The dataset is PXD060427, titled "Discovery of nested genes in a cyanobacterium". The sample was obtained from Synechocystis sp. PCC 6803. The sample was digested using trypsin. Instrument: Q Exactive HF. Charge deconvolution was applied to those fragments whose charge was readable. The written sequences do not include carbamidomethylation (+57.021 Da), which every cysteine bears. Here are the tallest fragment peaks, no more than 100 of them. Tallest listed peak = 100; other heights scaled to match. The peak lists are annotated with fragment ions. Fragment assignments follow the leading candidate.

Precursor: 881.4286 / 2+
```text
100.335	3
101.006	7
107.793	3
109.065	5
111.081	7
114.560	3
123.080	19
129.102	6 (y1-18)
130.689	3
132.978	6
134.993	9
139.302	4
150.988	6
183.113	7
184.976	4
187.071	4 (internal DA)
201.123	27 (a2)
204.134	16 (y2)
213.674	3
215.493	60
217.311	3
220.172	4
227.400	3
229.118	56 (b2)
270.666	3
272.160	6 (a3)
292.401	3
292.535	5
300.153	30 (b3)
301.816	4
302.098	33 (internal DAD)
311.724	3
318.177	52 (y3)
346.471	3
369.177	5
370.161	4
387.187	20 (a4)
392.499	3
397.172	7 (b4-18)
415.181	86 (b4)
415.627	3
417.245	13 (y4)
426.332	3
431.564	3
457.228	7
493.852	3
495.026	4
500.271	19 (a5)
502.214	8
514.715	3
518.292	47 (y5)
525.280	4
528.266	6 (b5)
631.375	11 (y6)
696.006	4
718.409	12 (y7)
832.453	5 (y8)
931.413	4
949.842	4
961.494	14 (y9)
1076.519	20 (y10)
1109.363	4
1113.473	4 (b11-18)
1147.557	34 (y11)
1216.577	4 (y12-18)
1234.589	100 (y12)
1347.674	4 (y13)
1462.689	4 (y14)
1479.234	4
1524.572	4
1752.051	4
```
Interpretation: LDADISADENSITVNGK, 0.99
Modifications: none | Monoisotopic mass: 1760.8428 Da | Error: -0.1 ppm | Explained intensity: 71% | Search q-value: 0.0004 | From protein: Glyceraldehyde-3-phosphate dehydrogenase 2 (gap2, P80505) | Position in protein: 55-71 | Neutral mass: 1760.843 Da